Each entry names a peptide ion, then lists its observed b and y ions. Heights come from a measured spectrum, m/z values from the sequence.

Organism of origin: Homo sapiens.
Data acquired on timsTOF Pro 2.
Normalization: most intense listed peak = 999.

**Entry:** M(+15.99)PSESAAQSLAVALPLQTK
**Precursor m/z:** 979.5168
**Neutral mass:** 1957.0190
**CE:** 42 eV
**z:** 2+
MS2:
586.356|207 <y5>
619.239|792 <b6>
690.276|999 <b7>
905.367|961 <b9>
1018.451|452 <b10>

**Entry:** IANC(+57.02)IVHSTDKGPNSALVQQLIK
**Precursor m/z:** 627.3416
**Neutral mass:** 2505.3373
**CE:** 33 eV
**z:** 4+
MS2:
373.281|226 <y3>
448.226|688 <b8++>
459.202|434 <b4>
501.340|481 <y4>
556.264|405 <b10++>
557.335|264 <y10++>
605.861|283 <y11++>
629.398|556 <y5>
634.372|481 <y12++>
697.348|122 <b13++>
698.420|368 <y13++>
728.466|122 <y6>
797.886|575 <b15++>
806.457|104 <y15++>
841.551|490 <y7>
912.588|339 <y8>
918.502|613 <y17++>
968.037|254 <y18++>
1024.579|999 <y19++>
1113.663|94 <y10>

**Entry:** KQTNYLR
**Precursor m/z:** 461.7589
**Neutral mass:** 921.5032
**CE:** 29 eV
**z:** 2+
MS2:
288.203|187 <y2>
451.266|414 <y3>
565.309|492 <y4>
666.357|999 <y5>
748.399|343 <b6>
794.416|398 <y6>

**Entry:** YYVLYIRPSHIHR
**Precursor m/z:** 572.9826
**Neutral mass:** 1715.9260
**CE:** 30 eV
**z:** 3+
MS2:
327.134|446 <b2>
451.757|300 <y7++>
508.299|330 <y8++>
539.286|522 <b4>
589.831|315 <y9++>
646.373|615 <y10++>
649.353|492 <y5>
695.907|999 <y11++>
746.406|154 <y6>
777.439|476 <y12++>

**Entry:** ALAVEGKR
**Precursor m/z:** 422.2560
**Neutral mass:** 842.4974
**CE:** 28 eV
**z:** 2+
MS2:
303.214|79 <y2>
360.235|774 <y3>
489.278|695 <y4>
588.346|741 <y5>
659.383|999 <y6>
772.468|165 <y7>

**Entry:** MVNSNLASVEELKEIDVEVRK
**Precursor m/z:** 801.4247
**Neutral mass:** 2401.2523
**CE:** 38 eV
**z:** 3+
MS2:
303.214|83 <y2>
345.159|396 <b3>
402.282|223 <y3>
432.191|83 <b4>
531.325|297 <y4>
546.234|289 <b5>
558.325|371 <y9++>
614.867|124 <y10++>
630.393|396 <y5>
659.318|91 <b6>
679.388|471 <y11++>
708.364|165 <b13++>
730.355|91 <b7>
743.909|182 <y12++>
745.420|438 <y6>
793.443|471 <y13++>
817.387|190 <b8>
836.959|999 <y14++>
858.504|503 <y7>
872.478|636 <y15++>
886.940|297 <b16++>
929.020|380 <y16++>
986.042|206 <y17++>
987.547|264 <y8>
1029.557|371 <y18++>
1086.579|784 <y19++>
1115.642|198 <y9>
1128.581|182 <b20++>
1136.113|91 <y20++>
1228.726|355 <y10>
1486.811|462 <y12>
1672.912|83 <y14>

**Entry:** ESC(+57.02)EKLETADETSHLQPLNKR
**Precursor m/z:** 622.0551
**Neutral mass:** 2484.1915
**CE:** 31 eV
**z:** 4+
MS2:
303.214|161 <y2>
417.257|196 <y3>
434.772|210 <y7++>
503.301|189 <y8++>
546.817|999 <y9++>
597.341|705 <y10++>
627.394|776 <y5>
661.862|447 <y11++>
719.376|524 <y12++>
754.894|251 <y13++>
755.452|433 <y6>
805.418|636 <y14++>
868.536|335 <y7>
869.940|489 <y15++>
926.482|440 <y16++>
978.436|272 <b17++>
1005.595|70 <y8>
1092.627|70 <y9>
1193.675|377 <y10>
1437.745|84 <y12>

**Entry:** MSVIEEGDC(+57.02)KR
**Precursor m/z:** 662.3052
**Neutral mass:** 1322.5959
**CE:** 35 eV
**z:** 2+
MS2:
219.080|295 <b2>
303.214|110 <y2>
318.148|273 <b3>
431.232|251 <b4>
463.245|392 <y3>
560.275|150 <b5>
578.271|150 <y4>
635.293|664 <y5>
689.317|233 <b6>
746.339|330 <b7>
764.336|282 <y6>
861.366|97 <b8>
893.378|999 <y7>
1006.462|607 <y8>
1105.531|246 <y9>
1192.563|207 <y10>

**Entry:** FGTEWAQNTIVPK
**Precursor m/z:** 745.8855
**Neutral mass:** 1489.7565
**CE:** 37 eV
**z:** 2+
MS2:
244.166|999 <y2>
306.145|458 <b3>
343.234|358 <y3>
435.187|408 <b4>
456.318|400 <y4>
621.267|716 <b5>
671.409|325 <y6>
692.304|524 <b6>
799.467|691 <y7>
820.362|350 <b7>
870.504|891 <y8>
1056.584|882 <y9>
1148.537|508 <b10>
1185.626|375 <y10>
1286.674|92 <y11>
1343.695|208 <y12>

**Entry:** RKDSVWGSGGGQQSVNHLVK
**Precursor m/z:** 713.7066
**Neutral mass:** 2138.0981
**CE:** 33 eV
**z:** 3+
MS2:
398.737|500 <y7++>
415.219|778 <b7++>
458.735|461 <b8++>
462.767|135 <y8++>
496.324|317 <y4>
515.757|557 <b10++>
526.796|230 <y9++>
555.307|461 <y10++>
583.817|817 <y11++>
586.331|615 <b5>
608.297|672 <b12++>
610.367|586 <y5>
612.328|221 <y12++>
655.844|817 <y13++>
672.326|211 <b13++>
684.355|298 <y14++>
709.436|230 <y6>
715.842|845 <b14++>
772.410|480 <b6>
796.468|567 <y7>
870.445|528 <y17++>
916.464|96 <b8>
924.526|240 <y8>
973.485|240 <b9>
992.006|577 <y19++>
997.004|451 <b19++>
1030.506|135 <b10>
1087.528|999 <b11>
1109.606|96 <y10>
1215.587|96 <b12>
1223.649|346 <y12>
1367.703|96 <y14>

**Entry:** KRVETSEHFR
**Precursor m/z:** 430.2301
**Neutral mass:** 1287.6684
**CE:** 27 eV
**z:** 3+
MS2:
175.119|65 <y1>
230.127|292 <y3++>
285.203|146 <b2>
322.187|313 <y2>
388.688|135 <y6++>
459.246|519 <y3>
484.251|351 <b8++>
513.314|227 <b4>
557.786|200 <b9++>
580.794|113 <y9++>
588.289|999 <y4>
614.362|346 <b5>
675.321|184 <y5>
701.394|54 <b6>
776.369|373 <y6>
830.437|119 <b7>
905.411|297 <y7>